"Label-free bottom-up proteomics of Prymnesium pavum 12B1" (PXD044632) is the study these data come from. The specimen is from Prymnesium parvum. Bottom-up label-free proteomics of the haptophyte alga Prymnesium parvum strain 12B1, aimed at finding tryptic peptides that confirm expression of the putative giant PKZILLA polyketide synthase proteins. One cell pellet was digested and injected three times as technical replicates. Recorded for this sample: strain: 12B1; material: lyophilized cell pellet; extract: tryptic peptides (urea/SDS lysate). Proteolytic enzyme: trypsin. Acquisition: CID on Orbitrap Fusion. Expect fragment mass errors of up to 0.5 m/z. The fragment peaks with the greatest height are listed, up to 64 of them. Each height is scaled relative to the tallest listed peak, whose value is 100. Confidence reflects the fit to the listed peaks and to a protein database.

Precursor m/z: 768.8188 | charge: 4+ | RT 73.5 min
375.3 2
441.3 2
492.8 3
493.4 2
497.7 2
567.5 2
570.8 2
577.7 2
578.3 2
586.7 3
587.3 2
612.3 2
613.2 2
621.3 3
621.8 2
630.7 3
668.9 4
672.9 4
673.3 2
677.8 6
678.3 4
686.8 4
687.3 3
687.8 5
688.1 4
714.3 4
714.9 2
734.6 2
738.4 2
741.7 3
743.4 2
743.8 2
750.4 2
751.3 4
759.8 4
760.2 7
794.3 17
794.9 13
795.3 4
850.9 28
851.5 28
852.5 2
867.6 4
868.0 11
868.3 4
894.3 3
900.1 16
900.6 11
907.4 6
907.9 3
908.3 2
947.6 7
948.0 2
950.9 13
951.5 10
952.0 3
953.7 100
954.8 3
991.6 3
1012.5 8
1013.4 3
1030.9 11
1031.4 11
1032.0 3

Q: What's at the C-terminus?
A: Lysine, symbol K.

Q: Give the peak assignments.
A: 794.3 -> y13 2+ | 850.9 -> y14 2+ | 907.4 -> y15 2+ | 950.9 -> y16 2+ | 1030.9 -> y17 2+ | 868.0 -> y22 3+ | 900.1 -> y23 3+ | 953.7 -> y24 3+ | 375.3 -> b3 | 1012.5 -> b9 | 743.4 -> b13 2+ | 678.3 -> b6-H2O | 1013.4 -> b9 iso1

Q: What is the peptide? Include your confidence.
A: TLC(cam)PHSC(cam)GVC(cam)SIIC(cam)SDRDESC(cam)SSWAK
Confidence: 99%